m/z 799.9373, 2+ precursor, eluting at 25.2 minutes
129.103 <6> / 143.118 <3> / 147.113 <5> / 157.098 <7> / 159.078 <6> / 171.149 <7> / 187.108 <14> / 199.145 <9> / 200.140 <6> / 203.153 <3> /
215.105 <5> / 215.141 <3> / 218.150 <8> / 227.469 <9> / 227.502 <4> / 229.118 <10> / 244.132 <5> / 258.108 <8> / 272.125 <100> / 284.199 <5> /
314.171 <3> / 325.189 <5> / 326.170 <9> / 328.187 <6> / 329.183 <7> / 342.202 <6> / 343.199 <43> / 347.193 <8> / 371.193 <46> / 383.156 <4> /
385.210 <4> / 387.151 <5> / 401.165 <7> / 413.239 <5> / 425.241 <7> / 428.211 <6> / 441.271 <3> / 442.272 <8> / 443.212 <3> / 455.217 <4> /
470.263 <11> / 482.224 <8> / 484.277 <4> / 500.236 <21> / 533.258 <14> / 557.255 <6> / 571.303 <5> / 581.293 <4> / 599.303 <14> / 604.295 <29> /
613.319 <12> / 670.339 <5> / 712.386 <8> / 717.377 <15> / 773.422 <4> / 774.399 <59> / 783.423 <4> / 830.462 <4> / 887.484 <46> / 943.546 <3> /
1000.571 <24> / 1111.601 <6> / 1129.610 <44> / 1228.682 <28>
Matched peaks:
ion	m/z
b3	272.125
y7	774.399
b4	371.193
y8	887.484
y10	1129.610
a4	343.199
y5	604.295
y11	1228.682
y9	1000.571
internal-IAE[+57.0215]E	500.236
y6	717.377
b6	599.303
internal-DV-CO	187.108
y4	533.258
b5	470.263
internal-VE	229.118
internal-VV	199.145
y3	347.193
y2	218.150
internal-AE[+57.0215]	258.108
b7	712.386
internal-VV-CO	171.149
y3-H2O	329.183
b2	157.098
y2-H2O	200.140
internal-VEI	342.202
y10-H2O	1111.601
a2	129.103
internal-GIAE[+57.0215]	428.211
internal-VVE	328.187
a3	244.132
internal-AE[+57.0215]E	387.151
y1	147.113
internal-EIIG	413.239
internal-DV	215.105
internal-IIG	284.199
b6-H2O	581.293
internal-DVV	314.171
internal-DVVE	443.212
internal-VVEI	441.271
Likeliest peptide: VGDVVEIIGIAE[+57.0215]EAK
Confidence in the match: fairly high
Monoisotopic mass: 1597.8563 Da; Error: +2.3 ppm; Explained intensity: 83%; Bond coverage: 13 of 14; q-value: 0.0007; Measured neutral mass: 1597.860 Da; Order taken from the database: V1-G2

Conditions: The digesting enzyme was trypsin. The spectra come from Q Exactive HF, and fragmentation was by HCD.